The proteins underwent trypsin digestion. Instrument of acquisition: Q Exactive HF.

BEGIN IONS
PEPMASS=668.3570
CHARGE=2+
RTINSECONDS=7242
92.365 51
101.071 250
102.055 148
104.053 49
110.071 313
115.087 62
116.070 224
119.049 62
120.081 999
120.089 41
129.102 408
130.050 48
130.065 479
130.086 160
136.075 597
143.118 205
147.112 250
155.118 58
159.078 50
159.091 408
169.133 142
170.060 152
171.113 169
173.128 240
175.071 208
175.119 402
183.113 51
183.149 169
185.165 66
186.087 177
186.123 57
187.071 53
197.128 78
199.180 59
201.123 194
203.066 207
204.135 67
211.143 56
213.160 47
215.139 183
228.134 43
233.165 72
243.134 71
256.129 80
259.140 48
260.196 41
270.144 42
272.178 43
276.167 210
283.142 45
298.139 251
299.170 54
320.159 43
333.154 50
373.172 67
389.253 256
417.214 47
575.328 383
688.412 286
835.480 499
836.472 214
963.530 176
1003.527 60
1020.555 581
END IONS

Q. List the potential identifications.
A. {"DSLGQFLWLTR": "firm, 99%"}

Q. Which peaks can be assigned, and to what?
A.
immonium Q	101.071
immonium F	120.081
int(LG-CO)	143.118
immonium W	159.091
int(LG)	171.113
int(SL-CO)	173.128
a(2)	175.071
y(1)	175.119
int(SL-H2O)	183.113
int(GQ)	186.087
int(LT-H2O)	197.128
int(SL)	201.123
b(2)	203.066
int(LT)	215.139
y(2)-NH3	259.140
y(2)	276.167
b(3)-H2O	298.139
int(LGQ)	299.170
int(GQF)	333.154
b(4)	373.172
y(3)	389.253
y(4)	575.328
y(5)	688.412
y(6)	835.480
y(7)	963.530
y(8)-NH3	1003.527
y(8)	1020.555

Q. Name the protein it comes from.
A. Cyclase family protein (LOC100816766, C6TFP5), residues 57 to 67.

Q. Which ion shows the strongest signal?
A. The peak at m/z 120.081 is the ion immonium F, which here means the immonium ion of phenylalanine.